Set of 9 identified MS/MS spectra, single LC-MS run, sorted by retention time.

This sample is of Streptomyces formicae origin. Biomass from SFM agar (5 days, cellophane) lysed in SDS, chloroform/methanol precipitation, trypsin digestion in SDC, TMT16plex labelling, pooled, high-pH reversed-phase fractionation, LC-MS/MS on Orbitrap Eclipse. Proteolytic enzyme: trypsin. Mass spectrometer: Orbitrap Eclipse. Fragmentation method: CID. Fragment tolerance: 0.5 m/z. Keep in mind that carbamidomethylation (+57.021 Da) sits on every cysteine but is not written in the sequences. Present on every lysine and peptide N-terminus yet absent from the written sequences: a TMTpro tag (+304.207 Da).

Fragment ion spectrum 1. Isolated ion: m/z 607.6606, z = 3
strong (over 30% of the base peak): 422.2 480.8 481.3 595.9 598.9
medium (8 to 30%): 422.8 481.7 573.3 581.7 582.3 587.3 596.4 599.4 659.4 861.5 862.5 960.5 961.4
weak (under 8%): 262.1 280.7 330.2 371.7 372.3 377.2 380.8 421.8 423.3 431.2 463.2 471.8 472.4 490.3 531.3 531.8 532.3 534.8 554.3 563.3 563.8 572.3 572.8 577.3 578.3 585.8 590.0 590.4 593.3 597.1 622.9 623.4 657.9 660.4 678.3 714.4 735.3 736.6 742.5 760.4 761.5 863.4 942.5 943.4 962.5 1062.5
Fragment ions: 262.1 y2 | 377.2 y3 | 490.3 y4 | 577.3 y5 | 678.3 y6 | 735.3 y7 | 960.5 y9 | 480.8 y9++ | 531.3 y10++ | 581.7 y11++ | 659.4 b4 | 760.4 b5 | 861.5 b6 | 942.5 y9-H2O | 742.5 b5-H2O | 573.3 y11-NH3++ or y11-H2O++ | 578.3 y5 M+1 | 761.5 b5 M+1 | 862.5 b6 M+1
Call: GTPVTTPQGTSLDSR 0.99
Calculated monoisotopic mass: 1819.9600 Da; Precursor neutral mass: 1819.960 Da; Stretches of unproven order: G1-V4, P7-Q8, S14-R15

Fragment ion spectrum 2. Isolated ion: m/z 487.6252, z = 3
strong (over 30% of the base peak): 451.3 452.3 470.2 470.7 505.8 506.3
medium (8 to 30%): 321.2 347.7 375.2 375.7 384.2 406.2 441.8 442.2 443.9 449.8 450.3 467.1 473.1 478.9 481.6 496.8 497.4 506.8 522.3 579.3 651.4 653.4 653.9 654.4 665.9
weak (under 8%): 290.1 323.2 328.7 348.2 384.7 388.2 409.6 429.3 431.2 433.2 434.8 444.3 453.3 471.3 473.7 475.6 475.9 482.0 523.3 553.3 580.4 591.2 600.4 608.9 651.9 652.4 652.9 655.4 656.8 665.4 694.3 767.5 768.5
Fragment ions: 451.3 y1 | 522.3 y2 | 579.3 y3 | 694.3 y4 | 347.7 y4++ | 553.3 b2 | 654.4 b3 | 767.5 b4 | 384.2 b4++ | 441.8 b5++ | 470.2 b6++ | 505.8 b7++ or y7++ | 481.6 prec-H2O+++ | 523.3 y2 M+1 | 580.4 y3 M+1 | 655.4 b3 M+1
Call: FTTLDGAK 0.99
Calculated monoisotopic mass: 1459.8532 Da; Precursor neutral mass: 1459.854 Da; Stretches of unproven order: F1-T2

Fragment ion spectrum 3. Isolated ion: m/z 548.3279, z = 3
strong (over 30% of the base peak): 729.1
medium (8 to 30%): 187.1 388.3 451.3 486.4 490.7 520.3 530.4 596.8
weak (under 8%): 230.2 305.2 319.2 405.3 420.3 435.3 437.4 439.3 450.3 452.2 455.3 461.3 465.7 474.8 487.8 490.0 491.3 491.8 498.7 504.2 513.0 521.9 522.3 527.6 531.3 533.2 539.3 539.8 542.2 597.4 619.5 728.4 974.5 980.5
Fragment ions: 451.3 y1 | 461.3 y6++ | 455.3 b6++ | 980.5 b7 | 490.7 b7++ | 596.8 b9++ | 452.2 y1 M+1
Call: MSLSDAALVK 0.90
Calculated monoisotopic mass: 1641.9621 Da; Precursor neutral mass: 1641.962 Da; Stretches of unproven order: M1-S4, D5-A6, L8-V9

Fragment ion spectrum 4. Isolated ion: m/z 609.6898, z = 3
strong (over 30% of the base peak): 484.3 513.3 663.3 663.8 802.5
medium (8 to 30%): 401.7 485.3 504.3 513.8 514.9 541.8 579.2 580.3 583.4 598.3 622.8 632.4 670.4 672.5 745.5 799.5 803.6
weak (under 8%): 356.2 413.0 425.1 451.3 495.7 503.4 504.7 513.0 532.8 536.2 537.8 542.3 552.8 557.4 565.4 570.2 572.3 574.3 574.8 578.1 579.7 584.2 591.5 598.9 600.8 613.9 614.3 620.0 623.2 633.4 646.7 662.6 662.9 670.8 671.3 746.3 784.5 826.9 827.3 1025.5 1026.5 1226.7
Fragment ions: 484.3 y4 | 583.4 y5 | 670.4 y6 | 799.5 y7 | 1025.5 y9 | 513.3 y9++ | 541.8 y10++ | 598.3 y11++ | 662.9 y12++ | 503.4 b2 | 632.4 b3 | 745.5 b4 | 802.5 b5 | 514.9 b7++ | 579.2 b8++ | 622.8 b9++ | 672.5 b10++ | 565.4 y5-H2O | 504.3 y9-H2O++ | 784.5 b5-H2O | 1226.7 b9-H2O | 663.8 b10-H2O++ | 485.3 y4 M+1 | 633.4 b3 M+1 | 746.3 b4 M+1 | 803.6 b5 M+1 | 1026.5 y9 M+1
Call: VVELGPEESVPVLR 0.99
Calculated monoisotopic mass: 1826.0474 Da; Precursor neutral mass: 1826.048 Da; Stretches of unproven order: V1-V2, P6-E7, P11-R14

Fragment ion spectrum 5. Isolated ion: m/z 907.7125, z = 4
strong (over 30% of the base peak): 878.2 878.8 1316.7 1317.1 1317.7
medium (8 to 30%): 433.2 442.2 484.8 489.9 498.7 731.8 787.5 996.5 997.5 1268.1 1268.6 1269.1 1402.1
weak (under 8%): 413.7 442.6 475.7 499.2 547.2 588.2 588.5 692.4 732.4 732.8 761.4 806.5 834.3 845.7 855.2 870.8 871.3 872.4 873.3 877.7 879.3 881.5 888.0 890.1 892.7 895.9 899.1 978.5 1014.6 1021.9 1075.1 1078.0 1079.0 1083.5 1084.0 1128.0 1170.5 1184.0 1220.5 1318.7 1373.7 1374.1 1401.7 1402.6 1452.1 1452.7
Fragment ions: 731.8 y12++ | 1078.0 y18++ | 1184.0 y20++ | 1268.6 y22++ | 1317.1 y23++ | 878.2 y23+++ | 1402.1 y25++ | 1452.1 y26++ | 588.5 b3 | 442.2 b6++ | 996.5 b7 | 498.7 b7++ | 834.3 y7-H2O | 433.2 b6-H2O++ | 978.5 b7-H2O | 489.9 b7-H2O++ | 997.5 b7 M+1
Call: APDHTGLPPALVITAEYDPLRDEGEQYAER 0.90
Calculated monoisotopic mass: 3626.8177 Da; Precursor neutral mass: 3626.821 Da; Stretches of unproven order: A1-D3, P9-A10, L11-V12, I13-D18, P19-R30

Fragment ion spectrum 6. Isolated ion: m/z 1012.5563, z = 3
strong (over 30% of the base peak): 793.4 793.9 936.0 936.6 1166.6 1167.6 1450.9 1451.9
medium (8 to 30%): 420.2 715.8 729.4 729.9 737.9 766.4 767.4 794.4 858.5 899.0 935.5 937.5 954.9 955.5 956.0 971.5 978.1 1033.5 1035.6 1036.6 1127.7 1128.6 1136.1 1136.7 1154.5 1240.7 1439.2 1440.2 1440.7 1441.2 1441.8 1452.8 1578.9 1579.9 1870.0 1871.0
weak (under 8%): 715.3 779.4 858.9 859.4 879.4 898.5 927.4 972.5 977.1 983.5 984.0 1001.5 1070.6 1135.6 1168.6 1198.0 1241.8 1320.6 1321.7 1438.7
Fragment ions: 729.4 y7 | 971.5 y9 | 1070.6 y10 | 1127.7 y11 | 1240.7 y12 | 1450.9 y14 | 1578.9 y15 | 858.9 y16++ | 1870.0 y18 | 936.0 y18++ | 1001.5 y19++ | 1136.1 y22++ | 766.4 b5 | 879.4 b6 | 936.6 b7 | 1035.6 b8 | 1166.6 b9 | 1320.6 b11 | 793.4 b13++ | 898.5 b15++ | 955.5 b16++ | 984.0 b17++ | 1033.5 b18++ | 1154.5 b20++ | 1440.7 b12-NH3 | 767.4 b5 M+1 | 937.5 b7 M+1 | 972.5 y9 M+1 | 1036.6 b8 M+1 | 1167.6 b9 M+1 | 1241.8 y12 M+1 | 1321.7 b11 M+1 | 1451.9 y14 M+1 | 1871.0 y18 M+1
Call: TTSGDIGVMPGHQPLLGVLESGPVTIR 0.99
Calculated monoisotopic mass: 3034.6446 Da; Precursor neutral mass: 3034.647 Da; Stretches of unproven order: T1-D5, P10-G11, P14-L15, L19-E20, S21-R27

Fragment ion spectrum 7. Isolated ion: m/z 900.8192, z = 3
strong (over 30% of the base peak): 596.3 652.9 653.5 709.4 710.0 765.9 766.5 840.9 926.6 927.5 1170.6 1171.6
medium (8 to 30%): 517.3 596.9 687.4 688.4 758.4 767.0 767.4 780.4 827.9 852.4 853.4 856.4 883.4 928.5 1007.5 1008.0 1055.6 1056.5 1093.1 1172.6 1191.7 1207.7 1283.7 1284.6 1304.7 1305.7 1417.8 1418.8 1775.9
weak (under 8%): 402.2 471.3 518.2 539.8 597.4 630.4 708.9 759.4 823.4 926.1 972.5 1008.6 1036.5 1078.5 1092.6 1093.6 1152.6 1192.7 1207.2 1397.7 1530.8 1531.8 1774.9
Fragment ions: 402.2 y4 | 517.3 y5 | 630.4 y6 | 687.4 y7 | 758.4 y8 | 926.6 y10 | 1055.6 y11 | 1170.6 y12 | 1283.7 y13 | 852.4 b5 | 1078.5 b7 | 539.8 b7++ | 1191.7 b8 | 596.3 b8++ | 1304.7 b9 | 652.9 b9++ | 1417.8 b10 | 1530.8 b11 | 765.9 b11++ | 823.4 b12++ | 1774.9 b13 | 972.5 b15++ | 1008.0 b16++ | 1093.1 b18++ | 1152.6 y12-H2O | 471.3 b2-H2O | 709.4 a4 or b10++ | 518.2 y5 M+1 | 688.4 y7 M+1 | 759.4 y8 M+1 | 853.4 b5 M+1 | 927.5 y10 M+1 | 1171.6 y12 M+1 | 1192.7 b8 M+1 | 1284.6 y13 M+1 | 1305.7 b9 M+1 | 1418.8 b10 M+1
Call: ALM[Oxidation]TDPELLLLDEPAAGLDLGGR 0.99
Calculated monoisotopic mass: 2699.4376 Da; Precursor neutral mass: 2699.436 Da; Stretches of unproven order: A1-D5, P6-E7, P14-A15, L20-R23

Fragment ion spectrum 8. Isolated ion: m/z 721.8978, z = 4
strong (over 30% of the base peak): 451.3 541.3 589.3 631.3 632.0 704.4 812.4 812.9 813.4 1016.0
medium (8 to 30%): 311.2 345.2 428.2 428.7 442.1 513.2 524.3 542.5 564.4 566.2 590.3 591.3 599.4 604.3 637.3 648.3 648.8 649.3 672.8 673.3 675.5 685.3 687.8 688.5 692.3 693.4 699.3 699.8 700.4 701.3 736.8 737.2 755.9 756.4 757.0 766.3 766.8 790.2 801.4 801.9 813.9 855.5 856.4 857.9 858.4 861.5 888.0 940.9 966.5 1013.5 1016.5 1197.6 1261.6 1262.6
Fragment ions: 589.3 y5 | 855.5 y7 | 1261.6 y11 | 687.8 y12++ | 813.4 y14++ | 566.2 y15+++ | 599.4 y16+++ | 604.3 b3 | 675.5 b4 | 755.9 b12++ | 812.4 b13++ | 1016.0 b17++ | 766.3 b19+++ | 700.4 y6-H2O | 631.3 y11++ or b10++ | 590.3 y5 M+1 | 856.4 y7 M+1 | 1262.6 y11 M+1
Call: EVAAWGGDVAHLLPPLVHEALTER 0.99
Calculated monoisotopic mass: 2883.5568 Da; Precursor neutral mass: 2883.562 Da; Stretches of unproven order: E1-A3, W5-D8, H11-L12, P14-V17, H18-E19, A20-R24

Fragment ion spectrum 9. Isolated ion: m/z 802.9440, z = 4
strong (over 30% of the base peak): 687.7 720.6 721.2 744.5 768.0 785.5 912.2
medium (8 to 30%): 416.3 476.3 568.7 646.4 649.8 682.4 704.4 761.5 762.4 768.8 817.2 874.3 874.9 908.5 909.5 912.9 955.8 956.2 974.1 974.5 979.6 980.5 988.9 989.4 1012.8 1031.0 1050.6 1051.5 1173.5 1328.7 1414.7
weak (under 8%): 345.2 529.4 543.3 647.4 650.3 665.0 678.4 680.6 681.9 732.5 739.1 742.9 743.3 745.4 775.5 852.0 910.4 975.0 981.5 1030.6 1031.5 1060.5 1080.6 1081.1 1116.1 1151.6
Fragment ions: 345.2 y3 | 476.3 y4 | 646.4 y6 | 761.5 y7 | 908.5 y8 | 979.6 y9 | 1050.6 y10 | 852.0 b10++ | 974.1 b12++ | 1031.0 b13++ | 743.3 y7-H2O | 680.6 y13-H2O++ | 647.4 y6 M+1 | 980.5 y9 M+1
Call: VEKPQAVDNIEDIVAAFDGIMVAR 0.99
Calculated monoisotopic mass: 3207.7459 Da; Precursor neutral mass: 3207.747 Da; Stretches of unproven order: V1-I10, E11-D12, G19-I20, V22-R24